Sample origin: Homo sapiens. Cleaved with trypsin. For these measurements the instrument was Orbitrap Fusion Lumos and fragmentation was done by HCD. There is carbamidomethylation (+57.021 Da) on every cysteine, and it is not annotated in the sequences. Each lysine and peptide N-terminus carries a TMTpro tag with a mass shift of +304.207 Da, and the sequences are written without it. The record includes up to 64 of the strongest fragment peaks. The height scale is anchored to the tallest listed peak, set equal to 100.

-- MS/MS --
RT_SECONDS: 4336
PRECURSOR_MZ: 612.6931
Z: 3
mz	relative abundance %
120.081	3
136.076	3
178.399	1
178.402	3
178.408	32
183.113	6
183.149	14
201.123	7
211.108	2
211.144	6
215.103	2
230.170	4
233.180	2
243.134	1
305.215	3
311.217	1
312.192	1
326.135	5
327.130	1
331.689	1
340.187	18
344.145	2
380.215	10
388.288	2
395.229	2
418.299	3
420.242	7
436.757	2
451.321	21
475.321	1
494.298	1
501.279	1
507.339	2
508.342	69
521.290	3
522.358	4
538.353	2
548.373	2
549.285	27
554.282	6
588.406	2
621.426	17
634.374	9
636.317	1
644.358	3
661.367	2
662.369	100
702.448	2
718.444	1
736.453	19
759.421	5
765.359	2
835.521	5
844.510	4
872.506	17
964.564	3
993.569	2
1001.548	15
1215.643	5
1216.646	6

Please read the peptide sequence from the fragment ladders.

The precursor has m/z 612.6931 and charge 3+, which gives a neutral mass of 1835.057 Da.

y series, reading in from the C-terminus, initial value water plus a proton (19.018):
y1 451.321: +432.303 = K(+304.21)
y2 508.342: +57.021 = G
y3 621.426: +113.084 = L/I
y4 736.453: +115.027 = D
y5 835.521: +99.068 = V
y6 964.564: +129.043 = E
What is left from the last y ion to MH+: 871.50 = residues not identified by this step

b series | from N-terminus | start H+ (1.007):
b1 420.242: +419.235 = D with the terminal +304.21
b2 549.285: +129.043 = E
b3 662.369: +113.084 = L/I
b4 759.421: +97.052 = P
b5 872.506: +113.085 = L/I
b6 1001.548: +129.042 = E
b8 1215.643: +214.095 = possibly D + V (order not shown)
Last b ion to MH+ minus water: 602.41 = residues not identified by this step

The matching peptide is DELPIEVDLGK; 1835.054 Da is its calculated mass. The masses do not tell L from I, so that choice is not read from the ladders.

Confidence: 0.99
Ion assignments:
183.149	LP-CO internal
211.144	LP internal
215.103	VD internal
243.134	EL internal
305.215	whole tag
311.217	y3²⁺
326.135	EVD-H2O internal
340.187	ELP internal
344.145	EVD internal
420.242	b1
451.321	y1
508.342	y2
521.290	a2
549.285	b2
554.282	PIEVD internal
621.426	y3
634.374	a3
644.358	b3-H2O
662.369	b3
718.444	y4-H2O
736.453	y4
759.421	b4
835.521	y5
844.510	a5
872.506	b5
964.564	y6
1001.548	b6
1215.643	b8
1216.646	b8+i